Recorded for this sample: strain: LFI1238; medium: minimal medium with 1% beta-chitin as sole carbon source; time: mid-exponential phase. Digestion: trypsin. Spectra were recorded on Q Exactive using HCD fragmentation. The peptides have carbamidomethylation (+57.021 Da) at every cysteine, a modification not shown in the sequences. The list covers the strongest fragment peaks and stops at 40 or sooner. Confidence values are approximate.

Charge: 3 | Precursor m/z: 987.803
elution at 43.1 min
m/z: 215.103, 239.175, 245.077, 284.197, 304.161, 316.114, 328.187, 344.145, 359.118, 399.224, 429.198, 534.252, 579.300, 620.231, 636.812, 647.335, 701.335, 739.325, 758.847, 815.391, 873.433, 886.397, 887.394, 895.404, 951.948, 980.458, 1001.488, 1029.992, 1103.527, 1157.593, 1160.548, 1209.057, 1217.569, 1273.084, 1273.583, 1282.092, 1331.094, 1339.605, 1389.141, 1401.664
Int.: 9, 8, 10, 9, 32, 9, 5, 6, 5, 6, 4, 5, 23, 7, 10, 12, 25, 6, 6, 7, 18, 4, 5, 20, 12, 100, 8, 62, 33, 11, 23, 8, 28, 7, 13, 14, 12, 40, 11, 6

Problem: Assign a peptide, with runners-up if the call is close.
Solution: ALVDENNFVGLCIDEDRQPELTEER
Certainty: 0.99

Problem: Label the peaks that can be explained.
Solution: 304.161 [y2], 534.252 [y4], 647.335 [y5], 873.433 [y7], 1001.488 [y8], 1157.593 [y9], 579.300 [y9²⁺], 636.812 [y10²⁺], 1401.664 [y11], 701.335 [y11²⁺], 758.847 [y12²⁺], 815.391 [y13²⁺], 895.404 [y14²⁺], 951.948 [y15²⁺], 980.458 [y16²⁺], 1029.992 [y17²⁺], 1103.527 [y18²⁺], 1160.548 [y19²⁺], 1217.569 [y20²⁺], 1282.092 [y21²⁺], 1339.605 [y22²⁺], 1389.141 [y23²⁺], 284.197 [b3], 399.224 [b4], 1209.057 [y20-NH3²⁺], 1273.084 [y21-H2O²⁺], 1273.583 [y21-NH3²⁺], 1331.094 [y22-NH3²⁺], 739.325 [b7-NH3], 886.397 [b8-NH3], 215.103 [int(VD)], 245.077 [int(DE)], 328.187 [int(LVD)], 344.145 [int(VDE)], 359.118 [int(DEN)]

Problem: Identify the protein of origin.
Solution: Flavodoxin (fldA, B6EHM0), residues 132 to 156.

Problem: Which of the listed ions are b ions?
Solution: b3 and b4.